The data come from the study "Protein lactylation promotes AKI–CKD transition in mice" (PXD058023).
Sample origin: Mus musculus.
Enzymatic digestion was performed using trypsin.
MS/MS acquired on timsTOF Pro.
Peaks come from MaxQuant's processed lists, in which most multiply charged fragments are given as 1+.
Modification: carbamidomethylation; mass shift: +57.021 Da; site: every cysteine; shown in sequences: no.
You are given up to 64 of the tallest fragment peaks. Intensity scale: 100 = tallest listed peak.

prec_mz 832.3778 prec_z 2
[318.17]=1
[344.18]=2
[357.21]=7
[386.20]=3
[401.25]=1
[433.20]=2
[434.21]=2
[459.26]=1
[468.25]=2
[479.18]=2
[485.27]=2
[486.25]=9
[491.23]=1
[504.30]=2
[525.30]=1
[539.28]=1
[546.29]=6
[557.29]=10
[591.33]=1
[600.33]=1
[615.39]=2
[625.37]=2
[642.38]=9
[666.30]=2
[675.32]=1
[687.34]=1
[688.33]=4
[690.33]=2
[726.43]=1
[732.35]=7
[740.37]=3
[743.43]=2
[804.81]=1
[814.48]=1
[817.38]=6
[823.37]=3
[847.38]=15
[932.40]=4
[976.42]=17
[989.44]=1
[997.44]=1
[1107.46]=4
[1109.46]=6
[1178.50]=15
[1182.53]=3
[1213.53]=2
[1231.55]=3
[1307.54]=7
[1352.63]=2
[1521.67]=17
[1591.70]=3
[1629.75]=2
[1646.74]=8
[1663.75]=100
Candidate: AAK(+86.04)EAMEDGEIDGNK (90%)
Modifications: hydroxyisobutyrylation on K3; Bond coverage: 10 of 14; From protein: Nucleolin (Ncl, P09405); Position in protein: 622-636; Species: Mus musculus; Observed mass: 1662.741 Da; Stretches of unproven order: D12-K15
Peak identities:
| m/z | ion |
|---|---|
| 1663.75 | p |
| 976.42 | y9 |
| 1521.67 | y13 |
| 847.38 | y8 |
| 1178.50 | y11 |
| 557.29 | b5 |
| 486.25 | b4 |
| 732.35 | y7 |
| 1307.54 | y12 |
| 357.21 | b3 |
| 546.29 | y5 |
| 817.38 | b7 |
| 688.33 | b6 |
| 1107.46 | y10 |
| 932.40 | b8 |
| 1231.55 | b11 |
| 823.37 | p-H2O++ |
| 344.18 | int K(+86.04)E |
| 468.25 | b4-H2O |
| 433.20 | y4 |
| 1213.53 | b11-H2O |
| 675.32 | y6 |
| 539.28 | b5-H2O |